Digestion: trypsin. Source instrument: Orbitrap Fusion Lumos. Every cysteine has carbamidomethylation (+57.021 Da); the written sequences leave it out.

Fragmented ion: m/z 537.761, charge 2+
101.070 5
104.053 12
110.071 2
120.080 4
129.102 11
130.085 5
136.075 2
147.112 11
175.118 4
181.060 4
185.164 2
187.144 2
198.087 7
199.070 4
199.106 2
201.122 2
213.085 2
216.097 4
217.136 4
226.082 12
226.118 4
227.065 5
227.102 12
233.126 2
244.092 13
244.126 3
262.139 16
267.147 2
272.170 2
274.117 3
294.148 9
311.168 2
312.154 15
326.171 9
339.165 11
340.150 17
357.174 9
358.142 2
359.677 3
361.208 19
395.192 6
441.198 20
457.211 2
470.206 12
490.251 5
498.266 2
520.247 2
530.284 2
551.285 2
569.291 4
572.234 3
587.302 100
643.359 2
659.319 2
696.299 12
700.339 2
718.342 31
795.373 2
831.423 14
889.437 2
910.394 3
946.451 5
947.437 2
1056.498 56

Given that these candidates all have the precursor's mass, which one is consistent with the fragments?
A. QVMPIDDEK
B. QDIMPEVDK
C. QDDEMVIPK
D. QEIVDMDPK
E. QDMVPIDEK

B = QDIMPEVDK.

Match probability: 99%
Annotated peaks: 147.11 (y1); 262.14 (y2); 361.21 (y3); 490.25 (y4); 587.30 (y5); 718.34 (y6); 359.68 (y6(2+)); 831.42 (y7); 946.45 (y8); 244.09 (b2); 357.17 (b3); 129.10 (y1-H2O); 130.09 (y1-NH3); 244.13 (y2-H2O); 569.29 (y5-H2O); 226.08 (b2-H2O); 227.07 (b2-NH3); 339.17 (b3-H2O); 340.15 (b3-NH3); 470.21 (b4-H2O); 696.30 (b6-H2O); 795.37 (b7-H2O); 910.39 (b8-H2O); 101.07 (a1); 216.10 (a2); 199.11 (int PE-CO); 227.10 (int PE); 326.17 (int PEV); 358.14 (int MPE); 441.20 (int PEVD); 457.21 (int DIMP); 104.05 (imm(M))